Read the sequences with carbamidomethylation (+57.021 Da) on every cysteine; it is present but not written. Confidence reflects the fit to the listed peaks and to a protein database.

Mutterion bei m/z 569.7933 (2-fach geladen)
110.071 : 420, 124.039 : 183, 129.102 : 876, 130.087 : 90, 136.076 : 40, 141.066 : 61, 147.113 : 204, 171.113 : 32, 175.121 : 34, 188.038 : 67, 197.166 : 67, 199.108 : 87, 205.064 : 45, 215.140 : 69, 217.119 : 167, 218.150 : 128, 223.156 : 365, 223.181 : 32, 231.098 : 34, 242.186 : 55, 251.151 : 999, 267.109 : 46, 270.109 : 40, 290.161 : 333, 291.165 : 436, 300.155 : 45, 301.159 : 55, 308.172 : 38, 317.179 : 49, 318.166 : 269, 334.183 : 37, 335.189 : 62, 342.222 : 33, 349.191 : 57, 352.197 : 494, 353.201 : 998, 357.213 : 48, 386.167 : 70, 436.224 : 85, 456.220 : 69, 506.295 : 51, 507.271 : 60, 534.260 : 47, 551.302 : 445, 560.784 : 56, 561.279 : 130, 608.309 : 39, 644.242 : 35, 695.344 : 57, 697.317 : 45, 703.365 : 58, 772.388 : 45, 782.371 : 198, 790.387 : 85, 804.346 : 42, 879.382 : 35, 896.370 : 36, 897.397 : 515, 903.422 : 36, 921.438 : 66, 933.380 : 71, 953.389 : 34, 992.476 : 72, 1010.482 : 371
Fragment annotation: 129.102 (y1-H2O); 130.087 (y1-NH3); 147.113 (y1); 218.150 (y2); 242.186 (b2); 349.191 (y3); 357.213 (b3); 436.224 (y4); 560.784 (precursor-H2O 2+); 561.279 (precursor-NH3 2+); 608.309 (y6); 695.344 (y7); 703.365 (b7); 772.388 (b8-H2O); 782.371 (y8); 790.387 (b8); 879.382 (y9-H2O); 897.397 (y9); 903.422 (b9-H2O); 921.438 (b9); 992.476 (b10); 1010.482 (y10)
Likeliest peptide: KLDSSTASMAK
P(correct): 99%
Modified residues: none
Monoisotopic mass: 1137.5700 Da
Precursor error: +1.8 ppm
Matched intensity: 33%
Bonds covered: 9 of 10
Protein match: Long-chain specific acyl-CoA dehydrogenase, mitochondrial (acadl, Q7ZYX3)
Organism: Danio rerio
Measured neutral mass: 1137.572 Da

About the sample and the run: The sample material stems from Danio rerio. The sample: material: gut; genotype: wild type. For digestion, trypsin was used. Spectra were acquired by HCD fragmentation; the instrument was Orbitrap Exploris 480.